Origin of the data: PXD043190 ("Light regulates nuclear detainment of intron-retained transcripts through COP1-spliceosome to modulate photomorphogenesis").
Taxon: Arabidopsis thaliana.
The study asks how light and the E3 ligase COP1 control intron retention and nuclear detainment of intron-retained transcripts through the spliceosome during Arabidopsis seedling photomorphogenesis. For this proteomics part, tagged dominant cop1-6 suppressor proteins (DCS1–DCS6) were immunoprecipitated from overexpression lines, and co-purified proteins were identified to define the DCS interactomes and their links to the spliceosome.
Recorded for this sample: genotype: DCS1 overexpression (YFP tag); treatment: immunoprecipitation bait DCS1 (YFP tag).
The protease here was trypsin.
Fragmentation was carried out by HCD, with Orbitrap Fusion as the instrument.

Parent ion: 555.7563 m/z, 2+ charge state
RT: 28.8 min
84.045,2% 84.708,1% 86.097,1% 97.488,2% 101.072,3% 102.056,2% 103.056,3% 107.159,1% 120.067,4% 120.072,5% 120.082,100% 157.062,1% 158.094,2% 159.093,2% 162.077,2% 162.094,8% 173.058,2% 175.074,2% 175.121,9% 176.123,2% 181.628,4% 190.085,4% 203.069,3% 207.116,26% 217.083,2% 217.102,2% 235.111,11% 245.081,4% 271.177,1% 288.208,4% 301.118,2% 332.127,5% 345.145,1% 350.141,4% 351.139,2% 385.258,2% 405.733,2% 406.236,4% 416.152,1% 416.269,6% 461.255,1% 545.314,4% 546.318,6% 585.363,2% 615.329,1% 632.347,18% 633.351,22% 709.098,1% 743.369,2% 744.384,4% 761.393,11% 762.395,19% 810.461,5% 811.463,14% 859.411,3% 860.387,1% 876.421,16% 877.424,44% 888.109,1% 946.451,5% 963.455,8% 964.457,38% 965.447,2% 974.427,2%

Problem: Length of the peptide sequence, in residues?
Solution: 9 residues in total.

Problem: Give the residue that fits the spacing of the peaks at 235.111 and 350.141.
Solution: Measured gap 115.030 versus residue mass 115.027: a match to aspartate (D).

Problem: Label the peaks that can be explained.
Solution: y1 +R at 175.121; y2 +I at 288.208; y3 +Q at 416.269; y4 +E at 545.314; y5 +S at 632.347; y6 +E at 761.393; y7 +D at 876.421; y8 +S at 963.455; b2 +FS at 235.111; b3 +D at 350.141; y1-NH3 at 158.094; b2-H2O at 217.102; b3-H2O at 332.127; a2 at 207.116; internal SD-CO at 175.074; internal SD at 203.069; internal DE at 245.081; internal SEQ at 345.145; Imm-E-H2O at 84.045; Imm-L/I at 86.097; Imm-Q at 101.072; Imm-E at 102.056; Imm-F at 120.082; y1 iso1 at 176.123

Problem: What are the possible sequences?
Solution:
  FSDESEQIR	0.99